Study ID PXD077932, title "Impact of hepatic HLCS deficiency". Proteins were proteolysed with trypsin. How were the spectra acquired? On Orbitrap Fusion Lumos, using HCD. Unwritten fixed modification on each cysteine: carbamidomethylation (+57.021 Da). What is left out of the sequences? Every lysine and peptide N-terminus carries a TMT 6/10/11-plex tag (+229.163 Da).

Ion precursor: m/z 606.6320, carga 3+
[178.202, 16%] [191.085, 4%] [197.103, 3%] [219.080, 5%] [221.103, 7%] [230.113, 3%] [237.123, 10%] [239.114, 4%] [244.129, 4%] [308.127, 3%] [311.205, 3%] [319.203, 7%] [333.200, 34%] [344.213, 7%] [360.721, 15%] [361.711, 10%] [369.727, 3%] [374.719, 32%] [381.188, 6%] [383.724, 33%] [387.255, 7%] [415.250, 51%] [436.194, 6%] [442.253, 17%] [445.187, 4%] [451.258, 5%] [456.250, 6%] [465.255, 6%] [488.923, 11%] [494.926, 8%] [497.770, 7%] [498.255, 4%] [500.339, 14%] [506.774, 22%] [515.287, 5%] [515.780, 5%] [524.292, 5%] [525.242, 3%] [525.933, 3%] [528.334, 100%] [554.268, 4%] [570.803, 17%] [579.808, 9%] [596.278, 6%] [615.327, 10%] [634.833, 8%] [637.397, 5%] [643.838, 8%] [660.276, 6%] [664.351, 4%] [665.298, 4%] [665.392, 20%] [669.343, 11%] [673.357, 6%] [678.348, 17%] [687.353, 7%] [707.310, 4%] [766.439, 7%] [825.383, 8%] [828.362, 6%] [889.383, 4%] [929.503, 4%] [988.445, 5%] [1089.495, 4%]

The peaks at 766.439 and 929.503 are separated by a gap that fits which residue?
Measured gap 163.064 versus residue mass 163.063: a match to tyrosine (Y).

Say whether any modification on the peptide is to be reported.
Yes, namely oxidation on M13.

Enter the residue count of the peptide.
15 residues long.

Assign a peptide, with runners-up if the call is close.
NAIHTYTQAGSHM[+15.9949]AA
ID confidence: 98%

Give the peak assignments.
  308.127 y3
  445.187 y4
  660.276 y7
  889.383 y9
  344.213 b1
  415.250 b2
  528.334 b3
  665.392 b4
  333.200 b4²⁺
  766.439 b5
  383.724 b5²⁺
  929.503 b6
  465.255 b6²⁺
  515.780 b7²⁺
  579.808 b8²⁺
  615.327 b9²⁺
  643.838 b10²⁺
  687.353 b11²⁺
  244.129 y3-CH4SO
  381.188 y4-CH4SO
  525.242 y6-CH4SO
  596.278 y7-CH4SO
  825.383 y9-CH4SO
  436.194 y9-H2O²⁺
  988.445 y10-CH4SO
  1089.495 y11-CH4SO
  374.719 b5-H2O²⁺
  456.250 b6-H2O²⁺
  506.774 b7-H2O²⁺
  570.803 b8-H2O²⁺
  634.833 b10-H2O²⁺
  678.348 b11-H2O²⁺
  387.255 a2
  500.339 a3
  637.397 a4
  191.085 int M[+15.9949]A-CO
  219.080 int M[+15.9949]A
  221.103 int HT-H2O
  230.113 int TQ
  239.114 int HT

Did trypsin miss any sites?
None.